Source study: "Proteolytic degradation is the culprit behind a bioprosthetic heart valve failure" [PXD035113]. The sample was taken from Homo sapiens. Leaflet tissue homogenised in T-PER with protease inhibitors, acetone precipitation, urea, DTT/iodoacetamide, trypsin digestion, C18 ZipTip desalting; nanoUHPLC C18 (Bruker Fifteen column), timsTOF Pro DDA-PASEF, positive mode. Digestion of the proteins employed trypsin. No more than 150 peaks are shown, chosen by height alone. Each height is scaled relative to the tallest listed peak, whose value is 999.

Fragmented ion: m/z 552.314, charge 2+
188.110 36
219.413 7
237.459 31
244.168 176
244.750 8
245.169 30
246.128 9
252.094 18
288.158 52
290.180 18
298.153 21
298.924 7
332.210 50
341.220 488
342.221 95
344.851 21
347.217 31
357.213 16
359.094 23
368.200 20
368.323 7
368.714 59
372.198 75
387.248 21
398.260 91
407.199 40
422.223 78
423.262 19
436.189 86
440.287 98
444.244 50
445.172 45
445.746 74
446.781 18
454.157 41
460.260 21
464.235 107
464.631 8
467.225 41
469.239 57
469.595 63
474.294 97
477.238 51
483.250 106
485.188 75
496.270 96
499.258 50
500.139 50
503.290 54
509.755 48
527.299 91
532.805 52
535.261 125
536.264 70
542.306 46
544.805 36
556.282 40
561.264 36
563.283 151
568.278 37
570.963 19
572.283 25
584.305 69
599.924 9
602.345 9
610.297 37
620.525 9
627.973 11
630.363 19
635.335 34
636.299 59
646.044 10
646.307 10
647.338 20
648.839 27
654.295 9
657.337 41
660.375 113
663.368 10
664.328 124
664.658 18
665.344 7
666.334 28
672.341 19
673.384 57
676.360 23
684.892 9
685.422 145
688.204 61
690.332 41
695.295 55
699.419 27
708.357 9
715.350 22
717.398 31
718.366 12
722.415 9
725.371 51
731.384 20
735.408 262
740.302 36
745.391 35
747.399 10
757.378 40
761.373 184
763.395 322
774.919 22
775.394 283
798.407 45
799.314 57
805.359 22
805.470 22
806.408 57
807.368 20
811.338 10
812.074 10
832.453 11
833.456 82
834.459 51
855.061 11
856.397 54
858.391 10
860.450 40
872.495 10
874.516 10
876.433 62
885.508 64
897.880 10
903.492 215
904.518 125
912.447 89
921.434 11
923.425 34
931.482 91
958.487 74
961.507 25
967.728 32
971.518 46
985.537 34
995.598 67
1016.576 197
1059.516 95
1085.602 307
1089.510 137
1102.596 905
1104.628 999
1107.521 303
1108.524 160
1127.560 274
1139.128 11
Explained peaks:
| m/z | ion |
|---|---|
| 244.17 | y2 +PK |
| 341.22 | y3 +P |
| 440.29 | y4 +V |
| 660.38 | y6 +GY |
| 775.39 | y7 +D |
| 903.49 | y8 +K |
| 1016.58 | y9 +L |
| 444.24 | b4 |
| 664.33 | b6 +GY |
| 763.40 | b7 +V |
| 860.45 | b8 +P |
| 423.26 | y4-NH3 |
| 757.38 | y7-H2O |
| 483.25 | b5-H2O |
| 745.39 | b7-H2O |
| 832.45 | a8 |
| 357.21 | int. LKD |
| 245.17 | y2+i |
| 342.22 | y3+i |
Peptide call: SLKDGYVPPK
Certainty: strong, 90%
Elemental formula: C51H82N12O15
Share of listed intensity explained: 22%
Cleavages seen: 7 of 9
Protein match: Coronin-1A (CORO1A, P31146)
Residues: 391-400
Species: Homo sapiens
Precursor neutral mass: 1102.613 Da
Cleavage: one end was not made by the enzyme
Order taken from the database: G5-Y6, P9-K10